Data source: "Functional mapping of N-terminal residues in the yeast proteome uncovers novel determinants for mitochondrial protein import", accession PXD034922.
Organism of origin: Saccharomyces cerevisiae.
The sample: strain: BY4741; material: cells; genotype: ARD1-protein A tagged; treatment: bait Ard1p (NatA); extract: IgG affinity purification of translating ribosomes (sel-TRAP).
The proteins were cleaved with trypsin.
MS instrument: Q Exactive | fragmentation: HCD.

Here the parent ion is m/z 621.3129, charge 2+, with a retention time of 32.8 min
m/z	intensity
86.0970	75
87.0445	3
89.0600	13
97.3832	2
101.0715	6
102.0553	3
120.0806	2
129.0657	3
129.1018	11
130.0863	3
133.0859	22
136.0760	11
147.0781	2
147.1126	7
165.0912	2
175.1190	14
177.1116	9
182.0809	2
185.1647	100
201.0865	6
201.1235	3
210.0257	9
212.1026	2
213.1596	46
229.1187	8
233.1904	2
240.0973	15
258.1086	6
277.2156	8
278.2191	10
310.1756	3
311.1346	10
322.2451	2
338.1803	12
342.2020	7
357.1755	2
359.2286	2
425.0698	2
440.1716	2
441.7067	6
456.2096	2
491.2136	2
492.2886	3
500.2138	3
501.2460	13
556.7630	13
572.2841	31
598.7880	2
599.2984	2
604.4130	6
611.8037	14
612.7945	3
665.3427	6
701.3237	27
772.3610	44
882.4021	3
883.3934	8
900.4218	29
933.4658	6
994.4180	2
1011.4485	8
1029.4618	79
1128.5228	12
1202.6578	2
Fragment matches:
175.12,y1
338.18,y2
501.25,y3
572.28,y4
701.32,y5
772.36,y6
900.42,y7
1029.46,y8
1128.52,y9
213.16,b2
342.20,b3
882.40,y7-H2O
883.39,y7-NH3
441.71,y7-H2O²⁺
1011.45,y8-H2O
185.16,a2
612.79,precursor-NH3²⁺
201.09,internal-AE
201.12,internal-VE-CO
229.12,internal-VE
240.10,internal-EQ-H2O
258.11,internal-EQ
357.18,internal-VEQ
86.10,Imm-L/I
101.07,Imm-Q
102.06,Imm-E
136.08,Imm-Y
Top hit: IVEQAEAYYR [0.99]
Theoretical neutral mass: 1240.6088 Da
Precursor error: +2.0 ppm
Matched intensity: 75%
Bond coverage: 9 of 9
Precursor neutral mass: 1240.611 Da
Specificity: one end was not made by the enzyme
Order taken from the database: none